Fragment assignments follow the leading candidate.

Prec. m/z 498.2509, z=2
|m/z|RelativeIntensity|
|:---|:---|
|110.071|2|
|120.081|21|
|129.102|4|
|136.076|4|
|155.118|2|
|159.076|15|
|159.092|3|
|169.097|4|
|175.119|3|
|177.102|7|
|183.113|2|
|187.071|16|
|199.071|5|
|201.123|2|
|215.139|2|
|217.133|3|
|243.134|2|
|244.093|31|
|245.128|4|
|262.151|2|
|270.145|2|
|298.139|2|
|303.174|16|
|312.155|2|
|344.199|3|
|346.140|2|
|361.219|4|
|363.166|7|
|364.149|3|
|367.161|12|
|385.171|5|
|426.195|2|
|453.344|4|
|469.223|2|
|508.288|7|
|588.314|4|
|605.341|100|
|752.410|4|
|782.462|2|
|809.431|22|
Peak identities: 120.081 [imm F], 159.076 [a2], 175.119 [y1], 187.071 [b2], 217.133 [internal FP-CO], 244.093 [b3], 245.128 [internal FP], 262.151 [y2], 303.174 [y5++], 344.199 [internal PFV], 361.219 [y3], 508.288 [y4], 588.314 [y5-NH3], 605.341 [y5], 752.410 [y6], 809.431 [y7]
Best hit: DAGFPFVSR
Chance of being right: 99%
PTMs: none | Calculated monoisotopic mass: 994.4872 Da | Intensity explained: 75% | Backbone bonds with an ion: 7 of 8 | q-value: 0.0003 | Protein: MAX gene-associated protein (MGA, Q8IWI9) | Protein's organism: Homo sapiens | Observed mass: 994.487 Da

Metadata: Taxonomy: Homo sapiens. Recorded for this sample: extract: HLA-I bound peptides (immunoprecipitation). Take into account that no protease digestion was applied to these peptides. Fragmentation: HCD; instrument: Orbitrap Fusion Lumos.